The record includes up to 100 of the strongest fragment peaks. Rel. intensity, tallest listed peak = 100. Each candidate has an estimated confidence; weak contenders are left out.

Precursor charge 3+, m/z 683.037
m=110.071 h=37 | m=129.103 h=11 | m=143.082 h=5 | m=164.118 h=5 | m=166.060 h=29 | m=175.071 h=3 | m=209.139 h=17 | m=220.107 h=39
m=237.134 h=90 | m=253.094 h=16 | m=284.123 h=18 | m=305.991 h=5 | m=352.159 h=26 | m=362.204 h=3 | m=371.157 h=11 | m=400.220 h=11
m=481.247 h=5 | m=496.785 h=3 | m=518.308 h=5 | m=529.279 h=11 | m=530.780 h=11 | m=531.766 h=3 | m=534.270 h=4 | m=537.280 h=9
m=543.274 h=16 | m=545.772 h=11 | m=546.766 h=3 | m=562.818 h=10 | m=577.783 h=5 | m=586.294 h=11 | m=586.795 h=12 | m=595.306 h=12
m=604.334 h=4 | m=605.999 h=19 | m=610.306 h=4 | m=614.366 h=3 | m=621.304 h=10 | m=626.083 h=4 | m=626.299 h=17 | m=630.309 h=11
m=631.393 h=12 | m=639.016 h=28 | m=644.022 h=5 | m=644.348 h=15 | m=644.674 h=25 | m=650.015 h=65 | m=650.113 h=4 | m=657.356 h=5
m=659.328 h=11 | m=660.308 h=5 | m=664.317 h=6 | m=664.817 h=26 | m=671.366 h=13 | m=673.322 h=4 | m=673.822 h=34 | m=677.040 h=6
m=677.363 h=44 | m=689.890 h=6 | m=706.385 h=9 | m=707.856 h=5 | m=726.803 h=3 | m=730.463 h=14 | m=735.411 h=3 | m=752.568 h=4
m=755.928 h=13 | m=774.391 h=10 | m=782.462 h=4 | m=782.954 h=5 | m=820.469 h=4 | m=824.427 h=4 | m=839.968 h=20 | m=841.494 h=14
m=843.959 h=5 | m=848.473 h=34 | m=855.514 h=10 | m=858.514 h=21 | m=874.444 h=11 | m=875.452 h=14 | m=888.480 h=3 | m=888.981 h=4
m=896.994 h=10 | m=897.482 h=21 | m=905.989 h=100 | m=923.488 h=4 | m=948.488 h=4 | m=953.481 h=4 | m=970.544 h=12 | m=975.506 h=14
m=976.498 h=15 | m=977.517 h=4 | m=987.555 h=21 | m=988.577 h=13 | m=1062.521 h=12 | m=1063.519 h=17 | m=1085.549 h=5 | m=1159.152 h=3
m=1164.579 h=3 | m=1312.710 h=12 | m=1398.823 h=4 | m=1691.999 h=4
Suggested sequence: VHDGKVVSTHEQVLRTKN, high, 99%
Explained intensity: 54%
Protein: Keratin, type I cytoskeletal 14 (KRT14, P02533)
Location: 455-472
Organism: Homo sapiens
Measured neutral mass: 2046.089 Da
Fragment ions:
mz,ion
110.07,H immonium
209.14,a2
237.13,b2
253.09,int HD
352.16,b3
362.20,y3
400.22,int DGKV
518.31,y4
530.78,b10(2+)
537.28,b5
562.82,y9(2+)
586.29,b11-H2O(2+)
586.80,b11-NH3(2+)
595.31,b11(2+)
604.33,y10-H2O(2+)
614.37,y5-NH3
631.39,y5
650.02,y17(3+)
659.33,b12(2+)
677.04,precursor-H2O(3+)
677.36,precursor-NH3(3+)
706.39,y12(2+)
730.46,y6
735.41,b7
755.93,y13(2+)
839.97,y15-NH3(2+)
841.49,y7-NH3
848.47,y15(2+)
858.51,y7
896.99,y16-H2O(2+)
897.48,y16-NH3(2+)
905.99,y16(2+)
923.49,b9
970.54,y8-NH3
987.56,y8
1312.71,y11

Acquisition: Organism(s): Homo sapiens. Fragmentation = HCD.